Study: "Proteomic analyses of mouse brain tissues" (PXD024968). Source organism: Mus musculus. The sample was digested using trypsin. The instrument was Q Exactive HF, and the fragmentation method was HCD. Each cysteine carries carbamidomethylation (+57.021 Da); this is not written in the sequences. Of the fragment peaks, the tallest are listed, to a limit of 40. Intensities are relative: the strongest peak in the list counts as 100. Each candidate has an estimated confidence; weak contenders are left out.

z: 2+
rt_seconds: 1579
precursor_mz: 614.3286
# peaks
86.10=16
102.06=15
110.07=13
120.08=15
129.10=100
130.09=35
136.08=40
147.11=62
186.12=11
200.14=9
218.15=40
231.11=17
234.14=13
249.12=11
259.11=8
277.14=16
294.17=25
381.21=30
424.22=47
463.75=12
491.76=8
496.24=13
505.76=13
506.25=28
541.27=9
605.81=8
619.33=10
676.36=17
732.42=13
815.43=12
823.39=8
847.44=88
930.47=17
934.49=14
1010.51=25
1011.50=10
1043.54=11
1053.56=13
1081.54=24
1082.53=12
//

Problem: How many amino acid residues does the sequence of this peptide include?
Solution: 10 residues long.

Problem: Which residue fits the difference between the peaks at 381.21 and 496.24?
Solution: That is a gap of 115.03, so it matches aspartate (D) (residue mass 115.03).

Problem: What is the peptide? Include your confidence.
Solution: {"HRPDLIDYAK": "99%"}

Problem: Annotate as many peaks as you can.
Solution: y1 +K (147.11); y2 +A (218.15); y3 +Y (381.21); y4 +D (496.24); y8 (934.49); b2 +HR (294.17); b4 +PD (506.25); b5 +L (619.33); b6 +I (732.42); b7 +D (847.44); b7²⁺ (424.22); b8 +Y (1010.51); b8²⁺ (505.76); b9 +A (1081.54); b9²⁺ (541.27); y1-H2O (129.10); y1-NH3 (130.09); y2-H2O (200.14); b2-NH3 (277.14); precursor-NH3²⁺ (605.81); immonium L/I (86.10); immonium H (110.07); immonium Y (136.08)

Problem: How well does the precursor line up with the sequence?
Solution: Error in ppm: +1.5 (calculated m/z 614.3277).

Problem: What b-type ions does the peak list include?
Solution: b2, b4, b5, b6, b7, b8 and b9.

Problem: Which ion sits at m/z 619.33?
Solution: The peak at m/z 619.33 is the ion b5, which here means the first 5 residues (HRPDL), charge 1+.